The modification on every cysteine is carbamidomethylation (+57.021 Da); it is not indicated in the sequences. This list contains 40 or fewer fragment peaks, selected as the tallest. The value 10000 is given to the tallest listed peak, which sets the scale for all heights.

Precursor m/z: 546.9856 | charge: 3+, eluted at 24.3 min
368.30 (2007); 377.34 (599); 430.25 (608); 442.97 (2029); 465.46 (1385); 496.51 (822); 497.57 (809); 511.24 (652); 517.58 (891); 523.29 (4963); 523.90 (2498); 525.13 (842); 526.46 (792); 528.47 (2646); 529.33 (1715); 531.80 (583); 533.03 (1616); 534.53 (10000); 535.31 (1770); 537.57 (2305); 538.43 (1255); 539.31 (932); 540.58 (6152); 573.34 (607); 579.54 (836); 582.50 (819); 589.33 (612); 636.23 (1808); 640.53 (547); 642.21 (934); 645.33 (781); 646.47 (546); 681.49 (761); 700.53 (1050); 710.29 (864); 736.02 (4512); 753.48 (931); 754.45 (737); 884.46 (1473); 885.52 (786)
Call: APAEILN[Deamidated]GKVVSAQIK
Certainty: 0.85
Modified residues: deamidation on N7
Elemental formula: C73H127N19O23
Precursor error: -0.2 ppm
Bond coverage: 6 of 15
Precursor neutral mass: 1637.935 Da
Order not shown by the fragments: A1-P2, L6-N7, G8-V10, V11-K16
Interpreted peaks:
y9(2+) 465.46
y10(2+) or y15(3+) 523.29
y11(2+) 579.54
y12(2+) 636.23
y6 645.33
b14-18(2+) 681.49
y13(2+) 700.53
b7 710.29
y14(2+) 736.02

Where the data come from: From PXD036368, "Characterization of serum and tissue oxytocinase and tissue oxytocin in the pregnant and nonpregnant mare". Organism of origin: Equus caballus. The enzyme used for digestion was trypsin. The experiment used Orbitrap Fusion as its mass spectrometer. Fragment masses are of low resolution, good to about 0.5 m/z.